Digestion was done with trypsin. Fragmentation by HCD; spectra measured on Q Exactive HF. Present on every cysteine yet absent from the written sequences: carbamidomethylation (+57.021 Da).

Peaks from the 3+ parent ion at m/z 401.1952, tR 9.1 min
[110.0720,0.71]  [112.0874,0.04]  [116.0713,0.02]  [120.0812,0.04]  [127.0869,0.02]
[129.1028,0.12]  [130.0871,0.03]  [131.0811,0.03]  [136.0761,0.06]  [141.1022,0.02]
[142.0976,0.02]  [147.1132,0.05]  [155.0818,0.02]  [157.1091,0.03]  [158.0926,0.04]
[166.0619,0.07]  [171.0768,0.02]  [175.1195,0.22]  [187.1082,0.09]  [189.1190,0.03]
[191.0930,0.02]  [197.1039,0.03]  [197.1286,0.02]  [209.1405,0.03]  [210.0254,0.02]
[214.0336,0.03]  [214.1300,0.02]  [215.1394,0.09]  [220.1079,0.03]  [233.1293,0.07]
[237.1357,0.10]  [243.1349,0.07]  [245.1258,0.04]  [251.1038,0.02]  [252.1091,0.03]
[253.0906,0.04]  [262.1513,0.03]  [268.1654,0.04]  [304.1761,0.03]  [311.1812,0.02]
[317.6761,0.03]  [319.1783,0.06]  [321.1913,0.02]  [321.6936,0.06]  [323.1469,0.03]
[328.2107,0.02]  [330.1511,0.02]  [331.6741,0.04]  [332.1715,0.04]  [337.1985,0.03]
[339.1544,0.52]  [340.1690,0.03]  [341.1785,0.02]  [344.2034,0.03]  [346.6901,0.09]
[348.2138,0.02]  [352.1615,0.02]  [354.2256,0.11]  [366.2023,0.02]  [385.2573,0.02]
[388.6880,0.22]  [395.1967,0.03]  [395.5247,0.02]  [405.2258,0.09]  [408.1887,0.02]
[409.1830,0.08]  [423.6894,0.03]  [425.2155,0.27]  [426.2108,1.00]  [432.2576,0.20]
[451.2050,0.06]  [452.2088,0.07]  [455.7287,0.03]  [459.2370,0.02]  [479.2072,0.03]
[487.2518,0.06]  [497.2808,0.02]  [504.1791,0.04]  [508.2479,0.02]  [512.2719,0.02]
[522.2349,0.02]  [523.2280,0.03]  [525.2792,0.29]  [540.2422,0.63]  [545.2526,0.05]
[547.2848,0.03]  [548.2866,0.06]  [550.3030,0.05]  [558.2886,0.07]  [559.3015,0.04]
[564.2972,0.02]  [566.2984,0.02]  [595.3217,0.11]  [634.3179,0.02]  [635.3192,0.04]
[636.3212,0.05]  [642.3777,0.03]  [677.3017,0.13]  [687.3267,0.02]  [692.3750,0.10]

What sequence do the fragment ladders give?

The precursor appears at m/z 401.1952 with charge 3+; its neutral mass is 1200.564 Da.

y series, C-terminal residue first, counted from water plus a proton (19.018):
y1 175.1195: +156.1017 = R
y2 262.1513: +87.0318 = S
y3 425.2155: +163.0642 = Y
y4 540.2422: +115.0267 = D
y5 677.3017: +137.0595 = H
The last y ion falls 524.27 short of MH+, which corresponds to a gap, left open

From a start of one proton (1.007), the b ions read from the N-terminal end:
b2 214.1300: +213.1227 = maybe G + R, or N + V; order not shown
b3 311.1812: +97.0512 = P
b4 426.2108: +115.0296 = D
b5 525.2792: +99.0684 = V

Sequence with mass gaps: [gap 213.1227]PDVHDYSR.

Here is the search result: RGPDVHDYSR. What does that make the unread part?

213.1227 Da is RG, whose residues add up to 213.123.
Whole peptide: calculated 1200.564 Da, measured 1200.564.

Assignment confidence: almost certain, 99%
Assigned peaks:
- H immonium, 110.0720
- R-NH3 immonium, 112.0874
- int(GP-CO), 127.0869
- Y immonium, 136.0761
- int(GP), 155.0818
- y1-H2O, 157.1091
- y1-NH3, 158.0926
- y1, 175.1195
- b2-NH3, 197.1039
- int(VH-CO), 209.1405
- b2, 214.1300
- int(VH), 237.1357
- y2-NH3, 245.1258
- int(YS), 251.1038
- y2, 262.1513
- b3, 311.1812
- y5-H2O²⁺, 330.1511
- b6²⁺, 331.6741
- y5²⁺, 339.1544
- int(DVH), 352.1615
- y6²⁺, 388.6880
- precursor-H2O³⁺, 395.1967
- precursor-NH3³⁺, 395.5247
- y3-NH3, 408.1887
- b4-NH3, 409.1830
- y3, 425.2155
- b4, 426.2108
- a5, 497.2808
- b5-NH3, 508.2479
- y4-H2O, 522.2349
- b5, 525.2792
- y4, 540.2422
- y5, 677.3017